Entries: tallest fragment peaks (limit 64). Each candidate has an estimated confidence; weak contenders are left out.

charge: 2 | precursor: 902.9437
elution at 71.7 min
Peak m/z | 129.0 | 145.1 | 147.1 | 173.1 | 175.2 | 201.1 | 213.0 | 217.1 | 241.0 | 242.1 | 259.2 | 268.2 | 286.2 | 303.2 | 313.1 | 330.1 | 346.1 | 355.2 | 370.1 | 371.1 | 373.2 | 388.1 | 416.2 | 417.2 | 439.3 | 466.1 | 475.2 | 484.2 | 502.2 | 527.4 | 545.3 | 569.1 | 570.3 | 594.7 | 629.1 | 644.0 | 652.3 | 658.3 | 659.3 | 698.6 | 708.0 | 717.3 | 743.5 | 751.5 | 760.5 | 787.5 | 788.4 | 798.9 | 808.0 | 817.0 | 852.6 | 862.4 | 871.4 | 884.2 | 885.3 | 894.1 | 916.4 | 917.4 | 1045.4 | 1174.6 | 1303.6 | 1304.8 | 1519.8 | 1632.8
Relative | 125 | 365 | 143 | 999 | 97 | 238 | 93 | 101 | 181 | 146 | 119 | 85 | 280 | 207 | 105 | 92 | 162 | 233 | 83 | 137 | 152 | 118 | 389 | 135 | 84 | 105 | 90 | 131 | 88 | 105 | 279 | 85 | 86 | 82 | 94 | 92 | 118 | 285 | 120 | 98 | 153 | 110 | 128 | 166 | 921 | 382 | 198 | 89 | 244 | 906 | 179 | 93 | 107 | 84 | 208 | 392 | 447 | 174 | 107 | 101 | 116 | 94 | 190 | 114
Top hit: TALSEEEEEELELRK [firm, 99%]
Modified residues: none; Chemical formula: C75H125N19O32; Share of listed intensity explained: 70%; Bonds covered: 14 of 14; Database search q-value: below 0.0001; Protein: Midasin (Mdn1, A2ANY6); Position in protein: 3553-3567; Organism: Mus musculus
What each peak is:
147.1	y1+
303.2	y2+
416.2	y3+
545.3	y4+
658.3	y5+
787.5	y6+
916.4	y7+
1045.4	y8+
1174.6	y9+
1303.6	y10+
652.3	y10++
1519.8	y12+
1632.8	y13+
817.0	y13++
852.6	y14++
173.1	b2+
286.2	b3+
373.2	b4+
502.2	b5+
129.0	y1-H2O+
527.4	y4-H2O+
268.2	b3-H2O+
355.2	b4-H2O+
484.2	b5-H2O+
871.4	b8-H2O+
145.1	a2+
760.5	y12++ or b7+
894.1	prec-H2O++
417.2	y3+ M+1
659.3	y5+ M+1
788.4	y6+ M+1
917.4	y7+ M+1
1304.8	y10+ M+1

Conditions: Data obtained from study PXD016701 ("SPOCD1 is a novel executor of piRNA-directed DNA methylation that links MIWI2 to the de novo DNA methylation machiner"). Sample from Mus musculus. Sample conditions: material: foetal testis; time: embryonic day 16.5; genotype: Spocd1 HA-tagged (Spocd1HA/+); treatment: benzonase; extract: anti-HA immunoprecipitation. Proteolytic enzyme: trypsin. Which instrument and fragmentation? Orbitrap Fusion Lumos and HCD. Fragment tolerance: 0.5 m/z.